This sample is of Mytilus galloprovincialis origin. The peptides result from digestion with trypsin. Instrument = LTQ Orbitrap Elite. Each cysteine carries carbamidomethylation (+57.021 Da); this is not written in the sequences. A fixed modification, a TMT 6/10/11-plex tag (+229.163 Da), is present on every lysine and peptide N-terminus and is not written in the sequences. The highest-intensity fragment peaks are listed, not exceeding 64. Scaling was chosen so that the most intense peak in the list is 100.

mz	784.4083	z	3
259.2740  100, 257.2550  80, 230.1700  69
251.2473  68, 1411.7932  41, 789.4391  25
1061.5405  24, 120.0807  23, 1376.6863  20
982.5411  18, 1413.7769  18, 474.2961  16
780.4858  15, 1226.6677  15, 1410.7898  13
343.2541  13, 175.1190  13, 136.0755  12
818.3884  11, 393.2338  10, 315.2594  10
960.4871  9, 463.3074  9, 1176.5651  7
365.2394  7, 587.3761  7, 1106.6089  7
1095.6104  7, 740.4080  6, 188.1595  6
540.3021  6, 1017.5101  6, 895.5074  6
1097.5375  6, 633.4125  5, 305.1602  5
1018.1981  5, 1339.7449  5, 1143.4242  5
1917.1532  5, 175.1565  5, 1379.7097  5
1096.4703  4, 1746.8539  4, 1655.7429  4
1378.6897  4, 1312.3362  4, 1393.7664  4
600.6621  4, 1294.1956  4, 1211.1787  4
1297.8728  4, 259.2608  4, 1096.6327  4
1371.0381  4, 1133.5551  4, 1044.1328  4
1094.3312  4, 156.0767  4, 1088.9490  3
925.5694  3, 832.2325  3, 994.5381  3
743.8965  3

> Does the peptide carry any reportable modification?
Nope.

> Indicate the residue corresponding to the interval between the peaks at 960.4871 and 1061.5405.
The spacing comes out at 101.0534. That corresponds to threonine (T), residue mass 101.0477.

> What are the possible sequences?
YFYDKDTGYFATVFR - high, 99%

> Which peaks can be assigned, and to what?
- 120.0807: imm(F)
- 136.0755: imm(Y)
- 175.1190: y1
- 230.1700: tag ion
- 305.1602: y2-17
- 365.2394: a1
- 393.2338: b1
- 540.3021: b2
- 740.4080: y6
- 818.3884: b4
- 960.4871: y8
- 1061.5405: y9
- 1176.5651: y10